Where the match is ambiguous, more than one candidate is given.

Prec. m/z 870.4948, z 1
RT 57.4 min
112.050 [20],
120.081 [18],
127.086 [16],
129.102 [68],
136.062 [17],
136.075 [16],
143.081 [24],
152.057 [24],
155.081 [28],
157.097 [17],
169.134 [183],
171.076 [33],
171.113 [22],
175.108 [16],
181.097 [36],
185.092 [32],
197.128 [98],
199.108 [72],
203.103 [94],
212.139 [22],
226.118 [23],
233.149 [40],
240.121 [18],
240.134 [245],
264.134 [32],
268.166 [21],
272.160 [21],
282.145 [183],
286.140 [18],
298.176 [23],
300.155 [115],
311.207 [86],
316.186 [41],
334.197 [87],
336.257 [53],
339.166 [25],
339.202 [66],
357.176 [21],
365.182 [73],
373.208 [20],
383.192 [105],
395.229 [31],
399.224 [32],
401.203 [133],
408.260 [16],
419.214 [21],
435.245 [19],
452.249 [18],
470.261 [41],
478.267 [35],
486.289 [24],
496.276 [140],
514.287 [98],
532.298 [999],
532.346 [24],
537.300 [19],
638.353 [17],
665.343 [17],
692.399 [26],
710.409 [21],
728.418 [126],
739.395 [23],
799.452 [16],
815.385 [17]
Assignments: 233.149 = y2 +TL, 334.197 = y3 +T, 435.245 = y4 +T, 532.298 = y5 +P, 728.418 = y7 +PV, 799.452 = y8 +A, 143.081 = b2 +AA, 240.134 = b3 +P, 339.202 = b4 +V, 537.300 = b6 +PT, 638.353 = b7 +T, 739.395 = b8 +T, 316.186 = y3-H2O, 514.287 = y5-H2O, 710.409 = y7-H2O, 212.139 = a3, 311.207 = a4, 169.134 = int PV-CO, 171.113 = int PT-CO, 175.108 = int TT-CO, 181.097 = int PT-H2O, 185.092 = int TT-H2O, 197.128 = int PV, 199.108 = int PT, 203.103 = int TT, 268.166 = int APV, 282.145 = int PTT-H2O, 298.176 = int VPT, 300.155 = int PTT, 395.229 = int PVPT, 399.224 = int VPTT, 401.203 = int PTTT, 496.276 = int PVPTT
Proposed peptide: AAPVPTTTL
Estimated confidence: 99%
Modifications: none
Elemental formula: C39H67N9O13
Monoisotopic mass: 869.4858 Da
Explained intensity: 78%
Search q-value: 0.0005
From protein: Protein SON (SON, P18583)
Residues: 247-255
Organism: Homo sapiens

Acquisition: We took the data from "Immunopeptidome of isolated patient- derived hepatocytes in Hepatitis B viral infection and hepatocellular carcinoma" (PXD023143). Taxonomy: Homo sapiens. Conditions of this sample: extract: HLA-I bound peptides (immunoprecipitation). Proteolytic digestion was not part of the sample preparation. Recorded with HCD fragmentation (instrument: Orbitrap Fusion Lumos).